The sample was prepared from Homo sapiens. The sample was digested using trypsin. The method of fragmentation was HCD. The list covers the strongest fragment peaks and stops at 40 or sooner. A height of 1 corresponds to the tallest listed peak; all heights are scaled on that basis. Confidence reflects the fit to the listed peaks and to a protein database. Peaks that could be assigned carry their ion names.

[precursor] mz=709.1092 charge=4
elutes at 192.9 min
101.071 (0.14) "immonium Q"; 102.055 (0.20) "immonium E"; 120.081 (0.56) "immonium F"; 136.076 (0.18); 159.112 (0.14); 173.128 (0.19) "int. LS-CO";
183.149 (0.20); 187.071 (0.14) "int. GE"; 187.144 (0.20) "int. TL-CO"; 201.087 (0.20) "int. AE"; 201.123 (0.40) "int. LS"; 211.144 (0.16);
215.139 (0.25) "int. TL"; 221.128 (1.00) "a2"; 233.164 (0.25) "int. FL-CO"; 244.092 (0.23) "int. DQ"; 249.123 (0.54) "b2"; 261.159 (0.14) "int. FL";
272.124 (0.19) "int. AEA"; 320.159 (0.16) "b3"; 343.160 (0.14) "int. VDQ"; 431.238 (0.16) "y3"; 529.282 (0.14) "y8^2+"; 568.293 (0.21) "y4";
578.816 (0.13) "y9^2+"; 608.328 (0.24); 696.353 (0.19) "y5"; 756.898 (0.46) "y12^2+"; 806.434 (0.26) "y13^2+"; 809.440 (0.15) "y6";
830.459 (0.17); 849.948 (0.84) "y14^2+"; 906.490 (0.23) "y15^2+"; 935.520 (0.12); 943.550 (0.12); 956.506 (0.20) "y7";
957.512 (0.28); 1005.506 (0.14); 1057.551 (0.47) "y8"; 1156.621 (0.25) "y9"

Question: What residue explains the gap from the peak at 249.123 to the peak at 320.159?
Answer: The gap is 71.036, which matches alanine (A), residue mass 71.037.

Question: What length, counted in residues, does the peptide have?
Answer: Its length is 26 residues.

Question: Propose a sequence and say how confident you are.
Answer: TFAEAAGSGETLSVDQLVTFLQHQQR
ID confidence: 0.99